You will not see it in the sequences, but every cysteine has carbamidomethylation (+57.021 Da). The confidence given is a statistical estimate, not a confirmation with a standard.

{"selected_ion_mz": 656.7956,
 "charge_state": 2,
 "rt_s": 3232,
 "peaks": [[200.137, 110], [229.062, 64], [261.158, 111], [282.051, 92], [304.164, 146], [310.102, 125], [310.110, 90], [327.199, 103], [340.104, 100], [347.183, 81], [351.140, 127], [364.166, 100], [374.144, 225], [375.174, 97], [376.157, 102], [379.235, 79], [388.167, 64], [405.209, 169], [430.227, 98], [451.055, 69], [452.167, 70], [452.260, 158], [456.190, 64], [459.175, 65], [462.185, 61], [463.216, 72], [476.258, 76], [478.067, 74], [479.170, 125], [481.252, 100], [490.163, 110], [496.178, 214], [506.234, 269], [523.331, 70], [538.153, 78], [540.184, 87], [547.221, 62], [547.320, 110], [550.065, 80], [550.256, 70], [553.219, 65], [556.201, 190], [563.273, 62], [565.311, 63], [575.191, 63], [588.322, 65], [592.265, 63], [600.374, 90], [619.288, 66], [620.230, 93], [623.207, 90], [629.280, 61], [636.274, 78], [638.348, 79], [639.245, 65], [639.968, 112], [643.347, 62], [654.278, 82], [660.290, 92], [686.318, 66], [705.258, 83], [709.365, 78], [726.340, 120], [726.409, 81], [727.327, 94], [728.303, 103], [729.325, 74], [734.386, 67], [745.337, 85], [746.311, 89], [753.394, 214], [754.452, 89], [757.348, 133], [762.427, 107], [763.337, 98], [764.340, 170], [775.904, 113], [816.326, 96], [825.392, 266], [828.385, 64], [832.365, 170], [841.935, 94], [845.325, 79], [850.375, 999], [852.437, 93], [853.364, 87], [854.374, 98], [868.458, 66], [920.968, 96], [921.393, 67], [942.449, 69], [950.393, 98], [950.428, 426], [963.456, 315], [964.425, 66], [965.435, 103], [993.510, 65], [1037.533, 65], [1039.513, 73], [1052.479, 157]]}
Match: DSFLSQENMNK (confidence 99%)
Bonds covered: 6 of 10
Protein match: Uncharacterized zinc transporter P8A3.03 (SPAP8A3.03, Q9UT11)
Position in protein: 34-44
Organism: Schizosaccharomyces pombe
Precursor neutral mass: 1311.577 Da
Residues the ladder does not order: D1-F3, Q6-E7, N10-K11
What each peak is:
ion	m/z
y2+	261.16
y4+	506.23
y6+	763.34
y7+	850.38
y8+	963.46
b4+	463.22
b5+	550.26
b8+	921.39
y3-NH3+	375.17
y6-H2O+	745.34
y6-NH3+	746.31
y7-H2O+	832.37
b6-H2O+	660.29

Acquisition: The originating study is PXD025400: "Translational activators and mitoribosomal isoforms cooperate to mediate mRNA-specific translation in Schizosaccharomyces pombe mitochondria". Species sampled: Schizosaccharomyces pombe 927. Sample details: material: mitochondria; extract: anti-cMyc immunoprecipitate. The sample was digested using trypsin. Acquisition was done on timsTOF Pro.